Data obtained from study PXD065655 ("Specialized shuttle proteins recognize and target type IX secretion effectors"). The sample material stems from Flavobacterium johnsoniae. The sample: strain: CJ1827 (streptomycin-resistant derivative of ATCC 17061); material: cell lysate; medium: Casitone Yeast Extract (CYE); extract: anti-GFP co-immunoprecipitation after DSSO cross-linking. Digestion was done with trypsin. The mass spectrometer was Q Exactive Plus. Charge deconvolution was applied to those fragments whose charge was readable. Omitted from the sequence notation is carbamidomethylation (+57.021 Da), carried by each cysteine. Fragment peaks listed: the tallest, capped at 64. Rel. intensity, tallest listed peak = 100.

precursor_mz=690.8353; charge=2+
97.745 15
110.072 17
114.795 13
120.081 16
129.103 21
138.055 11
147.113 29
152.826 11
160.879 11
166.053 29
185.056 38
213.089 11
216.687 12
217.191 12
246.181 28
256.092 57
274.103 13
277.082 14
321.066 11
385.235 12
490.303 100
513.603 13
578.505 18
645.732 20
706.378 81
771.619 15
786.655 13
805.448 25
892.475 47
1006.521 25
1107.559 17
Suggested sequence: DSATNSVSEPFVK
Certainty: 0.99
Modifications: none
Molecular formula: C59H93N15O23
Calculated mass: 1379.6569 Da
Precursor error: -0.6 ppm
Matched intensity: 66%
Order taken from the database: D1-A3, S8-E9, P10-F11
Labelled peaks: immonium F 120.081 | y1-H2O 129.103 | y1 147.113 | b2-H2O 185.056 | y2 246.181 | b3-H2O 256.092 | b3 274.103 | y4 490.303 | y6 706.378 | y7 805.448 | y8 892.475 | y9 1006.521 | y10 1107.559